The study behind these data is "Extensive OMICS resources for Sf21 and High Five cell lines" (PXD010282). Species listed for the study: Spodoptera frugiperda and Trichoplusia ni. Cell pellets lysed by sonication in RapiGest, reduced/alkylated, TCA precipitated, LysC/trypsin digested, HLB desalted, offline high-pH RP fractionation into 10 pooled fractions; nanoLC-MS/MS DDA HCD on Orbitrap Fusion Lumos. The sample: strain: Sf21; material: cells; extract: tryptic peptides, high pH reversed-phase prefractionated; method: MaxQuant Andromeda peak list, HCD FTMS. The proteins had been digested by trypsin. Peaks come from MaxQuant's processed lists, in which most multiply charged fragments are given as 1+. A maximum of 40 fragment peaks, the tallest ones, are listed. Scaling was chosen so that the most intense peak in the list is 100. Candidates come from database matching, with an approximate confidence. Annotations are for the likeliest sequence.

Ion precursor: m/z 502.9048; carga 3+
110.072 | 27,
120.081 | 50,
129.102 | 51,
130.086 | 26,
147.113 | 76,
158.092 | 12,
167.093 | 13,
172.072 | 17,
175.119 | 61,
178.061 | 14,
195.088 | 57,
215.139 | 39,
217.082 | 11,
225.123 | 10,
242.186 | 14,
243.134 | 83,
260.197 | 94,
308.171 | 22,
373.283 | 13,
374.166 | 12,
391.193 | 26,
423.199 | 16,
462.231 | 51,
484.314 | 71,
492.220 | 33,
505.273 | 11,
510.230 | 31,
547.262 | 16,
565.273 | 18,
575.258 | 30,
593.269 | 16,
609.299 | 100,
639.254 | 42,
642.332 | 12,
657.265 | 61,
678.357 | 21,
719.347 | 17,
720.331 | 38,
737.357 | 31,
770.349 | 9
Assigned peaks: 175.119: y1 +R; 391.193: y3 +SE; 462.231: y4 +A; 609.299: y5 +F; 737.357: y6 +Q; 195.088: b2 +GH; 308.171: b3 +I; 423.199: b4 +D; 510.230: b5 +S; 657.265: b6 +M[Oxidation]; 770.349: b7 +I; 158.092: y1-NH3; 374.166: y3-NH3; 719.347: y6-H2O; 720.331: y6-NH3; 492.220: b5-H2O; 639.254: b6-H2O; 593.269: b11-H2O(2+); 167.093: a2; 217.082: internal-SE; 110.072: immonium H; 120.081: immonium F
Potential peptides:
1) GHIDSM[Oxidation]IQFASER [0.99]
Modifications: oxidation on M6; Formula: C63H99N19O22S; Calculated mass: 1505.6933 Da; Precursor error: -0.5 ppm; Share of listed intensity explained: 54%; Backbone bonds with an ion: 10 of 12; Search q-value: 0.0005; Measured neutral mass: 1505.693 Da